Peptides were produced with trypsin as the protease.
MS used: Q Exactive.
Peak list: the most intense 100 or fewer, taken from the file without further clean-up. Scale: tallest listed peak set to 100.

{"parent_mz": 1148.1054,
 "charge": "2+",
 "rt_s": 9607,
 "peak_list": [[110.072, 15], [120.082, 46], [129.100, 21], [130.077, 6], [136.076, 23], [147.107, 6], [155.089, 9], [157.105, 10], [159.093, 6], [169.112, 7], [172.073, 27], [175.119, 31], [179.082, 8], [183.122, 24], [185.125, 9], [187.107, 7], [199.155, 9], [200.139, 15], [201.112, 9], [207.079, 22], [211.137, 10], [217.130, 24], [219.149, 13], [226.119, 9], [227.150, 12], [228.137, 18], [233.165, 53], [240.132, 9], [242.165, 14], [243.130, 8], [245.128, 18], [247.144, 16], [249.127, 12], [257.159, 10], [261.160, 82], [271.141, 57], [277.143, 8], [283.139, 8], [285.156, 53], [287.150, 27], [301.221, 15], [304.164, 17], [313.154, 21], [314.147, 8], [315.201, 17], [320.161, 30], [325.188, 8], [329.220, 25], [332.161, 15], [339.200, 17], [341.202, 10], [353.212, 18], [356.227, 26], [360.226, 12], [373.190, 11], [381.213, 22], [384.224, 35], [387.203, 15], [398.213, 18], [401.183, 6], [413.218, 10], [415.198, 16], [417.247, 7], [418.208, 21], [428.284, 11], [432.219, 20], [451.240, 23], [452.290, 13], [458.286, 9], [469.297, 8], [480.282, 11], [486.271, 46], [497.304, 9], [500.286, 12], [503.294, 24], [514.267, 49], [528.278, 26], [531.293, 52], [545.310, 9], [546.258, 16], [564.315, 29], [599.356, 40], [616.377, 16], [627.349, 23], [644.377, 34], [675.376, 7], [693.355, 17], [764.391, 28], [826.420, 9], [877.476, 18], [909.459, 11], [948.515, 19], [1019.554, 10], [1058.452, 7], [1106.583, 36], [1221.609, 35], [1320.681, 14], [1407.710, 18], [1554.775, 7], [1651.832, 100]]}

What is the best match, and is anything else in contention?
IFVGNLPFSVDSAALAELFER, almost certain

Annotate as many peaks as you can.
120.082 immonium F | 175.119 y1 | 233.165 a2 | 261.160 b2 | 271.141 internal VGN | 285.156 internal GNL | 304.164 y2 | 314.147 internal PFS-H2O | 325.188 internal NLP | 332.161 internal PFS | 360.226 b3 | 384.224 internal VGNL | 417.247 b4 | 418.208 internal FVGN | 503.294 a5 | 514.267 b5-NH3 | 531.293 b5 | 546.258 internal PFSVD | 564.315 y4 | 627.349 b6-NH3 | 644.377 b6 | 693.355 y5 | 764.391 y6 | 826.420 y15^2 | 877.476 y7 | 948.515 y8 | 1019.554 y9 | 1106.583 y10 | 1221.609 y11 | 1320.681 y12 | 1407.710 y13 | 1554.775 y14 | 1651.832 y15

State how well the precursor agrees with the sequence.
The computed m/z is 1148.1046; the error is therefore +0.7 ppm.